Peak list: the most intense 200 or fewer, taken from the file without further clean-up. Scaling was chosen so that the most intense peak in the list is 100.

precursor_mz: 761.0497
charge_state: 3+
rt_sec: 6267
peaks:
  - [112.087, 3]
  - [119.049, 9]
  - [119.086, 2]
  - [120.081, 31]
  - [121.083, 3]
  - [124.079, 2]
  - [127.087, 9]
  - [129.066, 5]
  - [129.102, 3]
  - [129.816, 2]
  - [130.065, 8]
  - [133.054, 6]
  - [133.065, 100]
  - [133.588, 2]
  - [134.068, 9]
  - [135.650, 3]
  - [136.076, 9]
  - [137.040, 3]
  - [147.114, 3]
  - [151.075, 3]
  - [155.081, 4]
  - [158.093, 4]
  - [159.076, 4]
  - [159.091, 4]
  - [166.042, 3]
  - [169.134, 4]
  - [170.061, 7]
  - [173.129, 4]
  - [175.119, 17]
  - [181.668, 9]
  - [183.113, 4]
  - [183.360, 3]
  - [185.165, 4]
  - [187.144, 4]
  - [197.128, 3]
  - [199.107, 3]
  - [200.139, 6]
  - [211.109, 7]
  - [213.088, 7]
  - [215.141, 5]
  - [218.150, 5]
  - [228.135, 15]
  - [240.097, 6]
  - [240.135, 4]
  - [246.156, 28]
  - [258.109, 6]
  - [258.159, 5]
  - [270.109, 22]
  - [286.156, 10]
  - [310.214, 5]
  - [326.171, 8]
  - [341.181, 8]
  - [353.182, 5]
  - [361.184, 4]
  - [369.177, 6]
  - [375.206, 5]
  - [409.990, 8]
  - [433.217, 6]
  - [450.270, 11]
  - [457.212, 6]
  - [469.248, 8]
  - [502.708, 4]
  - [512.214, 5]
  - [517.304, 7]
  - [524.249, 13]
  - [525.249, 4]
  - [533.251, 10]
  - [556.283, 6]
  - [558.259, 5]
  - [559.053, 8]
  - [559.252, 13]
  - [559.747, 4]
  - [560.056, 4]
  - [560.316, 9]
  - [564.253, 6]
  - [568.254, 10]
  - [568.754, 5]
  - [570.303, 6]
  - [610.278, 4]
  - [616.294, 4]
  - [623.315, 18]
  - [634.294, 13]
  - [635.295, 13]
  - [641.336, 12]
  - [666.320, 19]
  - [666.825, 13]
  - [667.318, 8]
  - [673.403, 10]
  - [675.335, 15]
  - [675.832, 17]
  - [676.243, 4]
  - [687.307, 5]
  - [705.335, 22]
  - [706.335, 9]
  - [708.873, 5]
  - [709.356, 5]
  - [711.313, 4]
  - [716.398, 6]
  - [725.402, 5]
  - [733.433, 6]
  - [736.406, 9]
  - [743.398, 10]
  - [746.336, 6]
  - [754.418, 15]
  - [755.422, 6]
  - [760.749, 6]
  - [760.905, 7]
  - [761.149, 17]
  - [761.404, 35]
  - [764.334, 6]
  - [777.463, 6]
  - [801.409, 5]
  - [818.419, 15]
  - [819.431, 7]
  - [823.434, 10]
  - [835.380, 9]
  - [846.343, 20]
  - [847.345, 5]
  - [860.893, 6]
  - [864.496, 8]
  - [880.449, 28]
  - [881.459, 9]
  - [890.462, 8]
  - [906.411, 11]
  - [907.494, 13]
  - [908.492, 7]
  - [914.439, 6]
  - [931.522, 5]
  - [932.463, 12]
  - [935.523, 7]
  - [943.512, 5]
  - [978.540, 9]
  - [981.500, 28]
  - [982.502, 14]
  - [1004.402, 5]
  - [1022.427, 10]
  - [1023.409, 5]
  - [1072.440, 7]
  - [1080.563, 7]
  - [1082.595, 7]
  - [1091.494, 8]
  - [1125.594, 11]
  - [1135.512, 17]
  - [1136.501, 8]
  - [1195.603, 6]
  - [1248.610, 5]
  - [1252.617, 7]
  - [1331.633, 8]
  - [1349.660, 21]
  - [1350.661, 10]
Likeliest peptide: VQFTPDLMPGDVTGSLVYDAR
Estimated confidence: fairly high, 90%
Formula: C101H157N25O33S; Mass error: +7.7 ppm; Matched intensity: 32%; Bond coverage: 16 of 20; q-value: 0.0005; Protein: Probable methanol dehydrogenase transcriptional regulatory protein MoxR2 (moxR2, I6YGX9); Position in protein: 111-131; Taxon: Mycobacterium tuberculosis; Precursor neutral mass: 2280.127 Da
Fragment ions:
Imm-F: 120.081
y9: 981.500
y2: 246.156
y8: 880.449
int(PGD): 270.109
y13: 1349.660
y5: 623.315
y13++ 13C: 675.832
y1: 175.119
y13++: 675.335
b2: 228.135
y9 13C: 982.502
y4: 524.249
b8: 932.463
y7: 823.434
y13 13C: 1350.661
y8 13C: 881.459
y6: 736.406
Imm-Y: 136.076
y13-H2O: 1331.633
int(PDL): 326.171
y10: 1080.563
y12: 1252.617
b2-NH3: 211.109
y11: 1195.603
b5-NH3: 556.283
b8-H2O: 914.439
int(PGDV): 369.177
a2: 200.139
int(PDLM): 457.212
b7: 801.409
b3: 375.206
y4 13C: 525.249
y3: 361.184
y1-NH3: 158.093
Imm-F 13C: 121.083
Imm-R-NH3: 112.087

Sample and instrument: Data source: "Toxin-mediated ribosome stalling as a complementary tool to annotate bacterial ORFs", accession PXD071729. Sample organism: Mycobacterium tuberculosis H37Rv. Digestion was done with trypsin. Mass spectrometer: Orbitrap Eclipse.